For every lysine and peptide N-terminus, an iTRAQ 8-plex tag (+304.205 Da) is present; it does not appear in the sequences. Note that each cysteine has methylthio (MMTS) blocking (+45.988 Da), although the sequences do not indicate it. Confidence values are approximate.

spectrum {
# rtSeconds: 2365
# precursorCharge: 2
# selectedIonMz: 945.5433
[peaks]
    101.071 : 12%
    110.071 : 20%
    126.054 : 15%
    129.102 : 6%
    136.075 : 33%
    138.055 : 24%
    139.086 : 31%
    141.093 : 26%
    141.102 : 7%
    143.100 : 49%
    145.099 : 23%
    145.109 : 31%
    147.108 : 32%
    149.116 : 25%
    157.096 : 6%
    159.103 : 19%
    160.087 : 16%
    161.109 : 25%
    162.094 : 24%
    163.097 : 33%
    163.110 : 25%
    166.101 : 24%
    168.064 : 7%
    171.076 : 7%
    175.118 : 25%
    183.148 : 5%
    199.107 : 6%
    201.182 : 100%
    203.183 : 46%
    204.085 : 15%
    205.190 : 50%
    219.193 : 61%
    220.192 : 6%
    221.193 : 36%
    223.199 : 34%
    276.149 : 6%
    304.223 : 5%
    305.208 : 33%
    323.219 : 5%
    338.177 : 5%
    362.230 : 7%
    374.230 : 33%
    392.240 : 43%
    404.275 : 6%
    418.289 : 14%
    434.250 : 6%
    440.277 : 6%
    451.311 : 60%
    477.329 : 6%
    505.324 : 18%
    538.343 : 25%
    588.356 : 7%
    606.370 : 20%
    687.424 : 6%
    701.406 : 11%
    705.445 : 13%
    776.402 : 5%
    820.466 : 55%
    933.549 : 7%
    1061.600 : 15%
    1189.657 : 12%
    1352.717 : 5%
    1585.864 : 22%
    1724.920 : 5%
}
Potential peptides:
1) SLTVNLQEYSK [0.98]
Modifications: only the fixed ones
Precursor error: +0.1 ppm
Intensity explained: 21%
Backbone bonds with an ion: 6 of 10
Taxon: Trichinella pseudospiralis
Neutral mass: 1889.072 Da
Stretches of unproven order: V4-E8
Assigned peaks: 451.311 (y1); 538.343 (y2); 701.406 (y3); 392.240 (b1); 505.324 (b2); 606.370 (b3); 1189.657 (b8); 1352.717 (b9); 588.356 (b3-18); 687.424 (b4-18); 477.329 (a2); 101.071 (Q immonium); 136.075 (Y immonium); 305.208 (whole tag)

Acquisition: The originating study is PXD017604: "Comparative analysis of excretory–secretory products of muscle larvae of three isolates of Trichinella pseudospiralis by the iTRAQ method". The material is from Trichinella pseudospiralis. Conditions of this sample: material: excretory-secretory products of muscle larvae; time: muscle larva stage; isolates mixed: USA, Australia, Russia (2 channels each). The digest was prepared with trypsin. Spectrometer: Q Exactive.